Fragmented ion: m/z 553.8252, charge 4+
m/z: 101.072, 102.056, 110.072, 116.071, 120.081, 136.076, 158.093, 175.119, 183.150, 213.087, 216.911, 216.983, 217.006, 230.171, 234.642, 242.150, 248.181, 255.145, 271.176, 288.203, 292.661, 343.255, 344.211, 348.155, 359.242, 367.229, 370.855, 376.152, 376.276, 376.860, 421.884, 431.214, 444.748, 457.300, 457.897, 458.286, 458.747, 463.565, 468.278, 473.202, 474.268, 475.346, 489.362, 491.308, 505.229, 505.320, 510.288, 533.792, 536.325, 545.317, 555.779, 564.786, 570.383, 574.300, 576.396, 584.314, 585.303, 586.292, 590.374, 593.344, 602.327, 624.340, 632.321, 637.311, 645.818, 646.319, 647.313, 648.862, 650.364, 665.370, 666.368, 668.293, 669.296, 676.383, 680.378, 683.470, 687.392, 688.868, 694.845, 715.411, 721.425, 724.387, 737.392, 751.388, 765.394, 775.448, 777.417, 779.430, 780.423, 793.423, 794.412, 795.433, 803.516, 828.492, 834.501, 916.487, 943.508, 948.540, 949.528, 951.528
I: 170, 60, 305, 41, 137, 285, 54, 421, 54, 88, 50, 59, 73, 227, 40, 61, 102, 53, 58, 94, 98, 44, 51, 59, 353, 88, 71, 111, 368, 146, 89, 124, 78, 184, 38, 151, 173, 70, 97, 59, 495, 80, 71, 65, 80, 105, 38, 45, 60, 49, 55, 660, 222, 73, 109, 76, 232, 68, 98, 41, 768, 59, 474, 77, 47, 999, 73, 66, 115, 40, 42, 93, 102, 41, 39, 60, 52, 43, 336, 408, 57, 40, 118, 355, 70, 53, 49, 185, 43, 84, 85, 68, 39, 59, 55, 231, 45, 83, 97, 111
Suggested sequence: (+229.16)-NLLLTDQGSTHNITVK(+229.16) (0.90)
Formula: C91[13C]8H168N24[15N]2O30; Theoretical neutral mass: 2211.2629 Da; Precursor error: +4.0 ppm; Matched intensity: 14%; Bond coverage: 9 of 15; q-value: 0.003; Source protein: Desmoplakin (Dsp, F1LMV6); Position in protein: 697-712; Species: Rattus norvegicus; Order not fixed by the main ion series: T5-Q7, G8-H11, N12-I13
Fragment ions: 101.072 = immonium Q, 110.072 = immonium H, 230.171 = whole tag, 344.211 = b(1), 376.276 = y(1), 457.300 = b(2), 475.346 = y(2), 570.383 = b(3), 576.396 = y(3), 593.344 = y(9)^2+, 648.862 = y(10)-17^2+, 683.470 = b(4), 803.516 = y(5)

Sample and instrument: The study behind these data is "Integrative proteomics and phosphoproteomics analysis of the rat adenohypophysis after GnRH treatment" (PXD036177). The sample analysed here came from Rattus norvegicus. Sample details: material: adenohypophysis; multiplexed conditions: negative control and GnRH (gonadorelin) treated. Proteins were digested with trypsin. Spectra were acquired by HCD fragmentation; the instrument was Q Exactive HF.